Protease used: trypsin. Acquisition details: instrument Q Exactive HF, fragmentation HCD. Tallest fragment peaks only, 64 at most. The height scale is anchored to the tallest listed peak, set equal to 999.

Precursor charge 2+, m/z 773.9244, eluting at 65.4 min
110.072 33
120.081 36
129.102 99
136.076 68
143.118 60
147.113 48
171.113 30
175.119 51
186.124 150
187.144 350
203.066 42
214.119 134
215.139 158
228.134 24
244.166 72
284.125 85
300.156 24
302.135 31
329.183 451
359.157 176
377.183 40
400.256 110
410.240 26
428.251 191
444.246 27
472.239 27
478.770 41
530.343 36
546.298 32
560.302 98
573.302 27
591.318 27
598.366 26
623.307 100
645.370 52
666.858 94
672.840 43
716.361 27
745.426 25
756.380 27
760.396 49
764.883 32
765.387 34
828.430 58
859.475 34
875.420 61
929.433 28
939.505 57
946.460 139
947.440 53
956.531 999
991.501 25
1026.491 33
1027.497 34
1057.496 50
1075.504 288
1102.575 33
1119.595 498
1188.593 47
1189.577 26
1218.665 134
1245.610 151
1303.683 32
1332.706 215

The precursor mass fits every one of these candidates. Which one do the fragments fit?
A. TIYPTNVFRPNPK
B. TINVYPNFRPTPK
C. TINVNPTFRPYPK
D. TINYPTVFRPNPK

Answer: B
Compare the matched b and y ions: 6 for A, 16 for B, 11 for C and 8 for D.

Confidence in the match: very strong
Explained peaks:
  120.081 Imm-F
  129.102 y1-H2O
  136.076 Imm-Y
  147.113 y1
  186.124 internal-NV-CO
  187.144 a2
  214.119 internal-NV
  215.139 b2
  228.134 internal-IN
  244.166 y2
  329.183 b3
  377.183 internal-NVY
  400.256 a4
  410.240 b4-H2O
  428.251 b4
  478.770 y8^2+
  560.302 y9^2+
  573.302 b5-H2O
  591.318 b5
  598.366 y5
  666.858 y11^2+
  859.475 y7
  939.505 y8-NH3
  956.531 y8
  1102.575 y9-NH3
  1119.595 y9
  1218.665 y10
  1303.683 b11
  1332.706 y11